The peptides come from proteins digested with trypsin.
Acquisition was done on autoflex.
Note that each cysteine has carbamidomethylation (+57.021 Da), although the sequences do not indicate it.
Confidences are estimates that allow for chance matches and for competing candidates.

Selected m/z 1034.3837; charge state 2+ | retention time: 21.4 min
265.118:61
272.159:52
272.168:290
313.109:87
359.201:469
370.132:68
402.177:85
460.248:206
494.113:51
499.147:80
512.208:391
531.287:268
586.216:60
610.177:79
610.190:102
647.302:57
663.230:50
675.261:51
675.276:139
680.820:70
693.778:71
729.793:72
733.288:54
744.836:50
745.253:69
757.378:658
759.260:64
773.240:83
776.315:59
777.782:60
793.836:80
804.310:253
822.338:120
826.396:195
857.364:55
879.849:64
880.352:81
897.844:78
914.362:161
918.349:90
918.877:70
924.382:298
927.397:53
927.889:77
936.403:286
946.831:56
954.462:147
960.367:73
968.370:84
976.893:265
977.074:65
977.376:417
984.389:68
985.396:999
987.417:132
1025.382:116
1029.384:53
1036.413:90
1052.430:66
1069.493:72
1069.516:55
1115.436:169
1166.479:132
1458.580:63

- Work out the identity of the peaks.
  272.168 y2+, 359.201 y3+, 460.248 y4+, 512.208 b6-H3PO4+, 531.287 y5+, 610.190 b6+, 675.276 b7-H3PO4+, 680.820 y12-H3PO4++, 729.793 y12++, 744.836 y13-H3PO4++, 745.253 a7+, 757.378 y7+, 773.240 b7+, 793.836 y13++, 804.310 b8-H3PO4+, 822.338 y14++, 826.396 y8-H3PO4+, 879.849 y15++, 880.352 y15++ iso1, 914.362 y16-H3PO4++, 918.349 b9-H3PO4+, 924.382 y8+, 954.462 y9-H3PO4+, 985.396 precursor-H3PO4++, 1025.382 precursor-H2O++, 1052.430 y9+, 1166.479 y10+, 1458.580 y12+

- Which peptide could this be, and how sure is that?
  1. AAS(+79.97)DGQYENQS(+79.97)PEATSPR (confidence 99%)

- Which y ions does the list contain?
  y2, y3, y4, y5, y7, y8, y9, y10, y12, y13, y14 and y15.

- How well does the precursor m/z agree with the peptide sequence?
  Error -4.4 ppm vs. calculated m/z 1034.3883.

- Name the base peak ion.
  At m/z 985.396 the ion is precursor-H3PO4++, which denotes the whole peptide after loss of phosphoric acid.

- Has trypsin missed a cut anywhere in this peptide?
  No site was missed.